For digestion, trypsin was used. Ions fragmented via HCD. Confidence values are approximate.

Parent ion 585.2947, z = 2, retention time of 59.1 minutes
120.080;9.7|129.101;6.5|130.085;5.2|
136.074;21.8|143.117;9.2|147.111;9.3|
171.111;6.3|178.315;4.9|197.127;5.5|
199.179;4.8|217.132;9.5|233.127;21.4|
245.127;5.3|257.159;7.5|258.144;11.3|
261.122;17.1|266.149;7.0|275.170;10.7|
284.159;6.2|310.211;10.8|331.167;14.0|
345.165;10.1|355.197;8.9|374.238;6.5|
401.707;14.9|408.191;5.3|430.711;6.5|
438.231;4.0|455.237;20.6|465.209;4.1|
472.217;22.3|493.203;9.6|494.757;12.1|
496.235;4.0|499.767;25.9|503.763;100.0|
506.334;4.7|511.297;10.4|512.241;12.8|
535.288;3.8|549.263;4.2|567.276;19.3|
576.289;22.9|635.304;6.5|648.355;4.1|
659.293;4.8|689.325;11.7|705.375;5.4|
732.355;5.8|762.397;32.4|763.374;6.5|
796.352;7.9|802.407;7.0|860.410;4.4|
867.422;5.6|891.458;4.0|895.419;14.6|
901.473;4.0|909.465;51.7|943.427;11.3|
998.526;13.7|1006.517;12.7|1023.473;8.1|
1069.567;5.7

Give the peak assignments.
147.111 -> y1 +K, 275.170 -> y2 +Q, 374.238 -> y3 +V, 511.297 -> y4 +H, 648.355 -> y5 +H, 705.375 -> y6 +G, 762.397 -> y7 +G, 909.465 -> y8 +F, 455.237 -> y8^2, 1006.517 -> y9 +P, 503.763 -> y9^2, 261.122 -> b2 +YP, 408.191 -> b3 +F, 465.209 -> b4 +G, 659.293 -> b6 +GH, 796.352 -> b7 +H, 895.419 -> b8 +V, 1023.473 -> b9 +Q, 512.241 -> b9^2, 129.101 -> y1-H2O, 130.085 -> y1-NH3, 257.159 -> y2-H2O, 258.144 -> y2-NH3, 233.127 -> a2, 867.422 -> a8, 576.289 -> precursor-H2O^2, 217.132 -> internal PF-CO, 245.127 -> internal PF, 120.080 -> imm. F, 136.074 -> imm. Y

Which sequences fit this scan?
- YPFGGHHVQK (0.99)

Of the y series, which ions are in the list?
y1, y2, y3, y4, y5, y6, y7, y8 and y9.

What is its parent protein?
ATP citrate synthase (Rt10032_c10g4086, A0A511KI61, Rhodotorula toruloides), residues 596 to 605 (not unique: other genes encoding it, 3).

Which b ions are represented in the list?
b2, b3, b4, b6, b7, b8 and b9.